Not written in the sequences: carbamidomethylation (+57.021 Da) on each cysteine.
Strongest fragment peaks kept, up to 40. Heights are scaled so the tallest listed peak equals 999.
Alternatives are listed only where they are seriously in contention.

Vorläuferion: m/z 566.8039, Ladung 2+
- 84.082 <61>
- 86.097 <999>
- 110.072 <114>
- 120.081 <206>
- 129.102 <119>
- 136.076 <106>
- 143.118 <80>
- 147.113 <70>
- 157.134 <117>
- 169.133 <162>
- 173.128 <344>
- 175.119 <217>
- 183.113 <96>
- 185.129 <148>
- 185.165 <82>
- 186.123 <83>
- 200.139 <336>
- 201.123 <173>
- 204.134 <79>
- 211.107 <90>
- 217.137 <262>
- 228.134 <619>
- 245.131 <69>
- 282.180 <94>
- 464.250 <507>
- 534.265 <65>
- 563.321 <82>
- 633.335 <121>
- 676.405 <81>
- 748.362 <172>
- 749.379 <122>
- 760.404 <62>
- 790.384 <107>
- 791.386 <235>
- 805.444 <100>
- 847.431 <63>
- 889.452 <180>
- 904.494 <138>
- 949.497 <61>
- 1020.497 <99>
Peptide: LATVDVFPDR
Reliability: confident
Could also be: none
Precursor error: +0.7 ppm | Protein match: NADP-dependent oxidoreductase domain-containing protein (PSYICH_LOCUS7033, A0A9P0CTL1) | Residues the ladder does not order: L1-A2, F7-D9
Peak assignments: {"y1": 175.119, "y4": 534.265, "y5": 633.335, "y6": 748.362, "y7": 847.431, "b2": 185.129, "a2": 157.134, "immonium L/I": 86.097, "immonium F": 120.081}

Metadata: Sample organism: Psylliodes chrysocephalus. Experimental condition: material: whole body, adult females (pool of 4). Cleavage enzyme: trypsin. Peptides were fragmented with HCD and the spectra were recorded on Q Exactive.